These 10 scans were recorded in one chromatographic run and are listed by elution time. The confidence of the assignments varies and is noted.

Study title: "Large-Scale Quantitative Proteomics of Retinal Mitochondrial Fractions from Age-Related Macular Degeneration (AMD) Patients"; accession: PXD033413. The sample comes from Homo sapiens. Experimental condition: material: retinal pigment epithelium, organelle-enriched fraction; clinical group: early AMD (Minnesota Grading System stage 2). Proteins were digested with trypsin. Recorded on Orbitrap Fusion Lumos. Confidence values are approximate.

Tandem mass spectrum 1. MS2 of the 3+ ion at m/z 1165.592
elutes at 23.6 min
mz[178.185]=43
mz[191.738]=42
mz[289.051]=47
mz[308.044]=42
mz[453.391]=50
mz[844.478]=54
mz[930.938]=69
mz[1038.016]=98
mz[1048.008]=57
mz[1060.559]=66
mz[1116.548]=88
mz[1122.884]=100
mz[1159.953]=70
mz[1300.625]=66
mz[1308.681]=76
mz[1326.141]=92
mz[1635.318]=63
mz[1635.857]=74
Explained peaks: {"844.478": "b8", "930.938": "y16^2", "1048.008": "y18^2", "1326.141": "y24^2", "1635.318": "y30^2"}
Sequence: KPPPAPQQPPPPPAPHPQQHPQQHPQN(deam)QAHGK
Chance of being right: 20%
Other candidates: KPPPAPQQPPPPPAPHPQQ(deam)HPQQHPQNQAHGK 10%; KPPPAPQQPPPPPAPHPQQHPQQ(deam)HPQNQAHGK 10%; KPPPAPQQPPPPPAPHPQQHPQ(deam)QHPQNQAHGK 5%
Too few site-determining ions to place the modification firmly.
Measured neutral mass: 3493.754 Da

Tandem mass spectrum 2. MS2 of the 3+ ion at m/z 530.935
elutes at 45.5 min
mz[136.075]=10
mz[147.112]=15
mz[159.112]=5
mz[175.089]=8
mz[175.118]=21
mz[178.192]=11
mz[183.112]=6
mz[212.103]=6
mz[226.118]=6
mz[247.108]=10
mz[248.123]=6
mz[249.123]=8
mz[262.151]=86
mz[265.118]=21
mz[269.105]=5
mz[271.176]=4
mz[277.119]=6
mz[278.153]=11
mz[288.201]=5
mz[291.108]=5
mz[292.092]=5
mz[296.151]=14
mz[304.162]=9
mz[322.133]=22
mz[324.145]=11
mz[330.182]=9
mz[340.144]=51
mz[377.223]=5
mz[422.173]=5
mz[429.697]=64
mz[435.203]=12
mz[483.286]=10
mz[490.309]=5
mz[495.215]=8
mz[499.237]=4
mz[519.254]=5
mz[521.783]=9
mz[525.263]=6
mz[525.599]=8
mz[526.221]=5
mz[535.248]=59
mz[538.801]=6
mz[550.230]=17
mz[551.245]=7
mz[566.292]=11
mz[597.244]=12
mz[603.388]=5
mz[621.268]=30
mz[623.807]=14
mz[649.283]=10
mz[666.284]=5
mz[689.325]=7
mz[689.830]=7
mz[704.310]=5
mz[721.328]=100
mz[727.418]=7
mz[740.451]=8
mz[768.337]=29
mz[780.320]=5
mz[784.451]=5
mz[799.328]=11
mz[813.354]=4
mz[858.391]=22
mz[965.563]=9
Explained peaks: {"147.112": "y1", "212.103": "b2", "278.153": "y2", "291.108": "b3-H2O", "292.092": "b3-NH3", "377.223": "y3", "483.286": "y8^2", "490.309": "y4", "525.263": "prec-NH3^3", "525.599": "prec-NH3^3 M+1", "538.801": "y9-H2O^2", "551.245": "b10^2", "603.388": "y5", "740.451": "y6", "965.563": "y8"}
Sequence: NPN(-nh3)TSEPQHLLVMK
Chance of being right: 35%
Measured neutral mass: 1589.783 Da

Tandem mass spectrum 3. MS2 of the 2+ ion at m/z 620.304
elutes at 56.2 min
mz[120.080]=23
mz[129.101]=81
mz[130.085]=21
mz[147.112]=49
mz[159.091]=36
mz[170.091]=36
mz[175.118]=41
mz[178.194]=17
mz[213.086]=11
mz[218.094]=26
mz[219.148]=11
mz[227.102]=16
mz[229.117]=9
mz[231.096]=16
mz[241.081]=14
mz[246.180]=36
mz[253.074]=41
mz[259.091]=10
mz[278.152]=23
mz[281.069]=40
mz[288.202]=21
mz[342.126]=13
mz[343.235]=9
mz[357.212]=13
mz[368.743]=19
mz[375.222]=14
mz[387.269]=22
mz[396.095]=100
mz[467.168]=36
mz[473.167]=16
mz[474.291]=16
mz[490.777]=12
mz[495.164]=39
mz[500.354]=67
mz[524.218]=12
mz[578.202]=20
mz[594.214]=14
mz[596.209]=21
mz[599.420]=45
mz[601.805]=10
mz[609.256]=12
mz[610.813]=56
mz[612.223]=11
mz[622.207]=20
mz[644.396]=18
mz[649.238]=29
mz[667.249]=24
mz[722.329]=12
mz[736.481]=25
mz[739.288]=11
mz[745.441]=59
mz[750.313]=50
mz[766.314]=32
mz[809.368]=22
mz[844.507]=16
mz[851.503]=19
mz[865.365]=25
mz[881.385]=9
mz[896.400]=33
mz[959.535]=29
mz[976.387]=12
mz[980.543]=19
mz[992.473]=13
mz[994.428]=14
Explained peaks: {"129.101": "y1-H2O", "130.085": "y1-NH3", "147.112": "y1", "246.180": "y2", "253.074": "a2", "281.069": "b2", "357.212": "y3-H2O", "375.222": "y3", "396.095": "b3", "467.168": "a4", "474.291": "y4", "495.164": "b4", "578.202": "b5-H2O", "596.209": "b5", "644.396": "y6", "649.238": "b6-H2O", "667.249": "b6", "745.441": "y7", "766.314": "b7", "844.507": "y8", "959.535": "y9", "994.428": "b9"}
Sequence: C(pyrocam)HDVTAVVEVK
Chance of being right: 75%
Measured neutral mass: 1238.593 Da

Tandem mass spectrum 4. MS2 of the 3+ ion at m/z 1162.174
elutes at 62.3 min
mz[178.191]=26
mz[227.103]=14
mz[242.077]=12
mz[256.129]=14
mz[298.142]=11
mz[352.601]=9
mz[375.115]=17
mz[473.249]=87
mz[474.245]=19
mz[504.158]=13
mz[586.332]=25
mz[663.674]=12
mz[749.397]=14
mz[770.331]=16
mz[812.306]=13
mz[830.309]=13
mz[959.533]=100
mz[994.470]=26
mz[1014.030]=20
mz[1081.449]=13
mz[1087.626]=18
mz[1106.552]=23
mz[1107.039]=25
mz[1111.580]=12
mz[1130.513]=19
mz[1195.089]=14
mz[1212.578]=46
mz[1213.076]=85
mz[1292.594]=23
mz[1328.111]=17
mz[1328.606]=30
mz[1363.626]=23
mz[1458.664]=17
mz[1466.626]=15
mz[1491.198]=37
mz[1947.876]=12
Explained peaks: {"227.103": "EP internal", "242.077": "b3-H2O", "256.129": "PGT internal", "375.115": "b4", "473.249": "y4", "504.158": "b5", "586.332": "y5", "749.397": "y6", "812.306": "b9-H2O", "830.309": "b9", "959.533": "y8", "1087.626": "y9", "1212.578": "y21^2", "1213.076": "y21^2 M+1", "1292.594": "y22^2", "1328.111": "y23^2", "1328.606": "y23^2 M+1", "1363.626": "y24^2", "1491.198": "y27^2"}
Sequence: DGSDEPGTAAC(cam)PN(deam)GSFHC(cam)TNTGYKPLYIPSNR
Chance of being right: 80%
Other candidates: DGSDEPGTAAC(cam)PNGSFHC(cam)TN(deam)TGYKPLYIPSNR 10%
Too few site-determining ions to place the modification firmly.
Source protein: Glucosidase 2 subunit beta (PRKCSH, P14314); Measured neutral mass: 3483.500 Da

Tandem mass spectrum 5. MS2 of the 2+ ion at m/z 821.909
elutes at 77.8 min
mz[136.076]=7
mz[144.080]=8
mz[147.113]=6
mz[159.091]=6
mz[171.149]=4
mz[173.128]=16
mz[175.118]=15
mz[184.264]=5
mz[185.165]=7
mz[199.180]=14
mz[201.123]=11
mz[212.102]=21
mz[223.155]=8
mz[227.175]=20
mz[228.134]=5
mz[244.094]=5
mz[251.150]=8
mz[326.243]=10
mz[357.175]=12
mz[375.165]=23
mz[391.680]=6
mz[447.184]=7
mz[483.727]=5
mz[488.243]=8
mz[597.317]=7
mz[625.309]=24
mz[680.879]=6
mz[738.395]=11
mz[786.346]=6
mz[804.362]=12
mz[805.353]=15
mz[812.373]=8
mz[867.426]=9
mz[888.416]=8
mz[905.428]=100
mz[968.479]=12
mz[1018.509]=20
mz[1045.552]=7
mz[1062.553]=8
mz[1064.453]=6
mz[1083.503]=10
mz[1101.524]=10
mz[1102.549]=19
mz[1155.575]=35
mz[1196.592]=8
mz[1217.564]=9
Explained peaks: {"136.076": "imm(Y)", "175.118": "y1", "212.102": "b2", "223.155": "LH-CO internal", "251.150": "LH internal", "375.165": "b3", "488.243": "b4", "625.309": "b5", "738.395": "b6", "905.428": "y7", "1018.509": "y8", "1155.575": "y9"}
Sequence: PNYLHIPVNC(cam)PYR
Chance of being right: 99%
Source protein: Catalase (CAT, P04040); Measured neutral mass: 1641.803 Da

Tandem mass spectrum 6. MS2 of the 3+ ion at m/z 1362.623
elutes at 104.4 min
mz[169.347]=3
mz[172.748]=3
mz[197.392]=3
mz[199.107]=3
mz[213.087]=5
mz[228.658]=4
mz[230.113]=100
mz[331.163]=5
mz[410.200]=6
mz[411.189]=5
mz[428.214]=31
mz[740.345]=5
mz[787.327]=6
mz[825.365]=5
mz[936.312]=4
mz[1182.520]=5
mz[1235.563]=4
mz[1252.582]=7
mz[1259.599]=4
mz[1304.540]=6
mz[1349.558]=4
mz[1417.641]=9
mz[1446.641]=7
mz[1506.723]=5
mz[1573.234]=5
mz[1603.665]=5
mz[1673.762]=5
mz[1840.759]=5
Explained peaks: {"199.107": "PT internal", "213.087": "y2-NH3", "230.113": "y2", "331.163": "y3", "410.200": "y4-H2O", "411.189": "y4-NH3", "428.214": "y4", "787.327": "b6", "1182.520": "b22^2", "1235.563": "y14-NH3", "1252.582": "y14", "1304.540": "b24^2", "1417.641": "b26^2", "1603.665": "b15"}
Sequence: WQNKDDQGSTVGN(deam)GDQHPLGLDEDLLGPGVAEGEGAPTPN
Chance of being right: 50%
Measured neutral mass: 4084.847 Da

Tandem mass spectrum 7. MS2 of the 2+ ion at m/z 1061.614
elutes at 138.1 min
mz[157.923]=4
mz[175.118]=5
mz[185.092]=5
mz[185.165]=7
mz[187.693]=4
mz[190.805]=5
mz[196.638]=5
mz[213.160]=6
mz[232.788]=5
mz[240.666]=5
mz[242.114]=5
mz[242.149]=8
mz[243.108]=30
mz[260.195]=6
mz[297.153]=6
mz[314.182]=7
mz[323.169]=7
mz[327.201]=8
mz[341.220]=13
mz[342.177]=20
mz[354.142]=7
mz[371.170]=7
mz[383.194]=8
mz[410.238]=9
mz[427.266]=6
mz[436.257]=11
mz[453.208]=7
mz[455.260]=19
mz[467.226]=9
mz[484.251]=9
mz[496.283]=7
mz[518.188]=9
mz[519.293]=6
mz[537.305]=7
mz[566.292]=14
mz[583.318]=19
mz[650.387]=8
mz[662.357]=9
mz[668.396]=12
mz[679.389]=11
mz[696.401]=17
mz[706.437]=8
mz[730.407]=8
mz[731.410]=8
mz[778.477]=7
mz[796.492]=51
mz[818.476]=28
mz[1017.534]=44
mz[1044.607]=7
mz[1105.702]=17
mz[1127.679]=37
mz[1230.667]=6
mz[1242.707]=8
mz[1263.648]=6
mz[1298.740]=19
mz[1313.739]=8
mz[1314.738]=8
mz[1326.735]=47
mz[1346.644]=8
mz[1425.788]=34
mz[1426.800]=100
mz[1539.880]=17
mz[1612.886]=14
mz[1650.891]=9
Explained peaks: {"185.165": "a2", "213.160": "b2", "242.149": "QL internal", "243.108": "NQ internal", "260.195": "y2", "323.169": "PPQ internal", "327.201": "b3", "342.177": "VNQ internal", "427.266": "a4", "436.257": "PPQL internal", "455.260": "b4", "484.251": "NQQL internal", "537.305": "PPQLT internal", "566.292": "b5-NH3", "583.318": "b5", "650.387": "PPQLTI internal", "696.401": "b6", "778.477": "y7-H2O", "796.492": "y7", "1017.534": "b9", "1105.702": "y10", "1242.707": "y11", "1298.740": "a12", "1313.739": "y12", "1314.738": "y12 M+1", "1326.735": "b12"}
Sequence: LVNQQLLADPLVPPQLTIK, carrying a sodium ion in place of a proton (+21.982 Da) at an undetermined site
Chance of being right: 90%
Source protein: NADH-ubiquinone oxidoreductase 75 kDa subunit, mitochondrial (NDUFS1, P28331); Measured neutral mass: 2121.213 Da

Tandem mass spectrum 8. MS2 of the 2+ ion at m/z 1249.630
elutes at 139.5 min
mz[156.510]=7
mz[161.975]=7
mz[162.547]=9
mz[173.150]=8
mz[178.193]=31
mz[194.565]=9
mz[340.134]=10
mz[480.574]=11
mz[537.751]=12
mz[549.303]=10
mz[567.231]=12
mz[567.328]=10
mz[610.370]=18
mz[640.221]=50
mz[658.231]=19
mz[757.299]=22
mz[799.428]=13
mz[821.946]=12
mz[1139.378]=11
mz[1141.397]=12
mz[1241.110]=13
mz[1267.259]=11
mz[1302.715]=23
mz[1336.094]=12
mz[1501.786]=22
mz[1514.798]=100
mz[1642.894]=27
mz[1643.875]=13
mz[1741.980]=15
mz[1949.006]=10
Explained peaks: {"340.134": "b3", "610.370": "y5", "640.221": "b6-H2O", "658.231": "b6", "757.299": "b7", "821.946": "y14^2", "1241.110": "prec-NH3^2", "1302.715": "y11", "1514.798": "y13", "1642.894": "y14", "1741.980": "y15"}
Sequence: C(pyrocam)PVC(cam)TGVVKPDIVFFGEPLPQR
Chance of being right: 40%
Measured neutral mass: 2497.245 Da

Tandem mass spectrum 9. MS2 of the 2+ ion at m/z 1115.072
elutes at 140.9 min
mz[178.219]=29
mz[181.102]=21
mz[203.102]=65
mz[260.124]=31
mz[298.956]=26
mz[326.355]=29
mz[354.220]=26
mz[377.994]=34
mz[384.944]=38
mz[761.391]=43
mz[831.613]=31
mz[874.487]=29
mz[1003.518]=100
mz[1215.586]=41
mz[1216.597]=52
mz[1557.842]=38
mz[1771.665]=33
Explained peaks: {"203.102": "y2", "260.124": "y3", "761.391": "b6", "1003.518": "b8", "1215.586": "b10", "1216.597": "b10 M+1"}
Sequence: RFQTIDIEPDIEALLSQGPS
Chance of being right: 90%
Source protein: Glutathione peroxidase 1 (GPX1, P07203); Measured neutral mass: 2228.129 Da

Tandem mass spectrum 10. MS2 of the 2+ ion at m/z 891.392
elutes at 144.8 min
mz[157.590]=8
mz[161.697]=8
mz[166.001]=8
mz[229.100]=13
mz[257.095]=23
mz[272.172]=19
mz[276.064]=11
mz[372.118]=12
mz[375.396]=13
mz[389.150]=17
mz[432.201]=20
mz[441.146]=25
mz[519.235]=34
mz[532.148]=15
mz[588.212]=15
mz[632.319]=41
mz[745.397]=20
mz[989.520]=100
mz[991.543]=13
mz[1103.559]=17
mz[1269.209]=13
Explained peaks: {"229.100": "a2", "257.095": "b2", "272.172": "y2", "276.064": "DC(cam) internal", "372.118": "b3", "389.150": "LDC(cam) internal", "432.201": "y3", "519.235": "y4", "532.148": "b4", "632.319": "y5", "745.397": "y6", "989.520": "y8", "1103.559": "y9"}
Sequence: C(pyrocam)LDC(cam)FNPFLLSC(cam)PR
Chance of being right: 75%
Measured neutral mass: 1780.769 Da